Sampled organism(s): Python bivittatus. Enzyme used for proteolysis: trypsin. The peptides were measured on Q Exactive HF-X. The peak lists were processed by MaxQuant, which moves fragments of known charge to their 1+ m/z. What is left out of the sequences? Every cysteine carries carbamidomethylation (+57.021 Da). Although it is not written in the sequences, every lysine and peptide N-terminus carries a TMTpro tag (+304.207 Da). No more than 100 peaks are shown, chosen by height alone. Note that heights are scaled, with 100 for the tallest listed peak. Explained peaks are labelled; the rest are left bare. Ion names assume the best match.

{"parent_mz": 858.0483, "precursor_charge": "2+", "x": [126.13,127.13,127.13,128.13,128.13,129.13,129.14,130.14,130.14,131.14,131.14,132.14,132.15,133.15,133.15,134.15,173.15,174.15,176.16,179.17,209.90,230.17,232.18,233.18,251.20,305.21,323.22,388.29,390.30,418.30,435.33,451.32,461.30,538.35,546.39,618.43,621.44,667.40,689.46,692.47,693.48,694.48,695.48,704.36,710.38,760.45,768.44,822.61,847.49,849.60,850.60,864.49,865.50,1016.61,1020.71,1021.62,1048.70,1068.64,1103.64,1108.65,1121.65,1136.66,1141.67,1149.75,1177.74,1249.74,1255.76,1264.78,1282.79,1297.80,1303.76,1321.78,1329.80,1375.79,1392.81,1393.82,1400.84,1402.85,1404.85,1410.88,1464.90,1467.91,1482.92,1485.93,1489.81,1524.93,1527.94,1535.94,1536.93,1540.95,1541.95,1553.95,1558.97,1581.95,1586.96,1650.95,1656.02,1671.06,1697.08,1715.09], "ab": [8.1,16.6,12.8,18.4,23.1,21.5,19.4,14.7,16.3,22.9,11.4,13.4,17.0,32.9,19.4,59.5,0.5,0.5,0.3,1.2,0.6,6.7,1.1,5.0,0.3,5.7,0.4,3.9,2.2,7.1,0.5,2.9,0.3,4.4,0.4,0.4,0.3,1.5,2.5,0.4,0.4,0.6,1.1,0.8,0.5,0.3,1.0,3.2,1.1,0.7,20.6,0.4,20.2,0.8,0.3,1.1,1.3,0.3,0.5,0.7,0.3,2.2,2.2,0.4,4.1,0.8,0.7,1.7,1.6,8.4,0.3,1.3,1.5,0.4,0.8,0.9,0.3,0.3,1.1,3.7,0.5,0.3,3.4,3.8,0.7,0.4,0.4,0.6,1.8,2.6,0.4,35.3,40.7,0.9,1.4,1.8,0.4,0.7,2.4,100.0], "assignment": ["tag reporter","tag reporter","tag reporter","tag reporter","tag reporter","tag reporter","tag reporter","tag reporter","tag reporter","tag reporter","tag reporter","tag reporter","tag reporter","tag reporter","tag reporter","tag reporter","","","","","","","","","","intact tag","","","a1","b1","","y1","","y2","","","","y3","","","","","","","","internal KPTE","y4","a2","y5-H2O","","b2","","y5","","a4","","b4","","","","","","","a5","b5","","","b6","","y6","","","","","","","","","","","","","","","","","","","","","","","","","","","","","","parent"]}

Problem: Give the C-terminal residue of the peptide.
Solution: Lysine, symbol K.

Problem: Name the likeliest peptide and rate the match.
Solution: LKPTESK (prob. 99%)

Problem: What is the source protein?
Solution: Complement component C9 (C9, A0A9F2R919), residues 219 to 225; number of other genes with the same peptide: 1.